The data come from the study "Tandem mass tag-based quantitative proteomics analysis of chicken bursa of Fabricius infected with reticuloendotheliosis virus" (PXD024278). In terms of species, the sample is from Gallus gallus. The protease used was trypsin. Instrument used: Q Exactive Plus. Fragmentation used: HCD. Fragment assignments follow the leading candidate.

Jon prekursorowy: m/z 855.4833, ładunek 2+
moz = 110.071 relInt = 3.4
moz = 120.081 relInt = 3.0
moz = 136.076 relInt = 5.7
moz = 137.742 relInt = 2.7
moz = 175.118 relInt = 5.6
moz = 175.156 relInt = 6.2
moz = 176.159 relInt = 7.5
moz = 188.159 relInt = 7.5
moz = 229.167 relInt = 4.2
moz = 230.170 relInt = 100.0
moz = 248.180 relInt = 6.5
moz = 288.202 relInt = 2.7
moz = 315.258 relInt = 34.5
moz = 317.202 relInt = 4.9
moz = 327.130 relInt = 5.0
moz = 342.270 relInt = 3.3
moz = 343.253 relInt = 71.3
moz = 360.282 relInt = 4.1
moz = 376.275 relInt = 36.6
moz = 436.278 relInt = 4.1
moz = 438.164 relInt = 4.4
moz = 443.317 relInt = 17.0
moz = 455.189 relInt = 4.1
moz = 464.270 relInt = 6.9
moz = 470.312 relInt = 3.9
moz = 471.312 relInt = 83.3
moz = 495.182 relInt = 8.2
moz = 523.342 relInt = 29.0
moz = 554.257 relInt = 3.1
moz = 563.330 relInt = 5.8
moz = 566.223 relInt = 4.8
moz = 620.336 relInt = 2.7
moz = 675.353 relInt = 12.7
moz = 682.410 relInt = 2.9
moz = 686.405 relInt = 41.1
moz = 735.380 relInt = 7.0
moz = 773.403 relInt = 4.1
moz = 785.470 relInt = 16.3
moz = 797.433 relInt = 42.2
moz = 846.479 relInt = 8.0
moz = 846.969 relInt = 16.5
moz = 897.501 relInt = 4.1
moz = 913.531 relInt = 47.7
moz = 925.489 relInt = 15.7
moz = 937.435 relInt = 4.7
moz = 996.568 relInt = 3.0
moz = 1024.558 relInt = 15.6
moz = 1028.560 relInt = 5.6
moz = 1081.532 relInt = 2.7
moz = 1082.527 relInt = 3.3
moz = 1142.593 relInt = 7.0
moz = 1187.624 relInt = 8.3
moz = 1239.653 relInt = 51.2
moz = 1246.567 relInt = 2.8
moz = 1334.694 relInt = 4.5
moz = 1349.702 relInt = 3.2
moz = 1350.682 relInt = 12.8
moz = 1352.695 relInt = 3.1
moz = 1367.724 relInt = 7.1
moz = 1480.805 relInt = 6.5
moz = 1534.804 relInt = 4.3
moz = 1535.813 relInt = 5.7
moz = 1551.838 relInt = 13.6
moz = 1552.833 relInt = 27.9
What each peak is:
y1 +K[+229.1629]	376.275
y2 +F	523.342
y3 +Y	686.405
y4 +V	785.470
y6 +GA	913.531
y7 +D	1028.560
y8 +N	1142.593
y9 +P	1239.653
y9²⁺	620.336
b1 +[+229.1629]-I	343.253
b2 +Q	471.312
b4 +PN	682.410
b5 +D	797.433
b7 +GA	925.489
b8 +V	1024.558
b9 +Y	1187.624
b10 +F	1334.694
y10-H2O	1349.702
y10-NH3	1350.682
y10-H2O²⁺	675.353
a1	315.258
a2	443.317
a7	897.501
a8	996.568
parent-H2O²⁺	846.479
parent-NH3²⁺	846.969
internal PND	327.130
internal QPND	455.189
internal PNDGAV	554.257
Imm-F	120.081
Imm-Y	136.076
whole tag	230.170
Putative peptide: [+229.1629]-IQPNDGAVYFK[+229.1629] - very high
Modified residues: a TMT 6/10/11-plex tag on the N-terminus and a TMT 6/10/11-plex tag on K11 | Precursor mass error: -2.0 ppm | Intensity explained: 79% | Cleavages seen: 9 of 10 | Source protein: CB1 cannabinoid receptor-interacting protein 1 (CNRIP1, E1BU35) | Position in protein: 16-26 | Protein's organism: Gallus gallus | Residues the ladder does not order: G6-A7